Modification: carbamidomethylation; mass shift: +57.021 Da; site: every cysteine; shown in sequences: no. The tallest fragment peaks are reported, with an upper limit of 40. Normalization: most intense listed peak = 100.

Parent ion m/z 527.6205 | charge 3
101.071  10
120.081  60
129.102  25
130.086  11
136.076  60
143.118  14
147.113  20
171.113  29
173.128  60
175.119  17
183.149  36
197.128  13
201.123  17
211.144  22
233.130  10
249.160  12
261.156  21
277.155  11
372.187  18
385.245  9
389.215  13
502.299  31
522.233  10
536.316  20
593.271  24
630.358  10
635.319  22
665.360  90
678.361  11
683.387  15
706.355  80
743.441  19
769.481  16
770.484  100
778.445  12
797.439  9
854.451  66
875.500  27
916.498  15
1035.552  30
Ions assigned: y1 +K = 147.113 | y2 +N = 261.156 | y3 +Q = 389.215 | y4 +L = 502.299 | y5 +Y = 665.360 | y6 +I = 778.445 | y7 +P = 875.500 | b2 +IP = 211.144 | b5 +YFN = 635.319 | b6 +A = 706.355 | b8 +PI = 916.498 | y1-H2O = 129.102 | y1-NH3 = 130.086 | y3-NH3 = 372.187 | a2 = 183.149 | a6 = 678.361 | internal IY-CO = 249.160 | internal IY = 277.155 | internal PYFN = 522.233 | internal PYFNA = 593.271 | Imm-Q = 101.071 | Imm-F = 120.081 | Imm-Y = 136.076
Best match: IPYFNAPIYLQNK [firm, 99%]
Modified residues: none
Molecular formula: C77H113N17O19
Calculated mass: 1579.8399 Da
Error: -0.1 ppm
Intensity explained: 58%
Bonds covered: 9 of 12
Stretches of unproven order: I1-P2, Y3-N5

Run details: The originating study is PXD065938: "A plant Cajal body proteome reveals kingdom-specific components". The origin of the sample is Nicotiana benthamiana. Recorded for this sample: material: leaf nuclear fractions and isolated Cajal bodies; extract: fluorescence-activated sorted nuclei and particles, crosslink reversed; method: label-free, Orbitrap Exploris 480, top20 HCD; pooled peak list. The digestion used trypsin. Note that fragments of known charge are reported as if singly charged.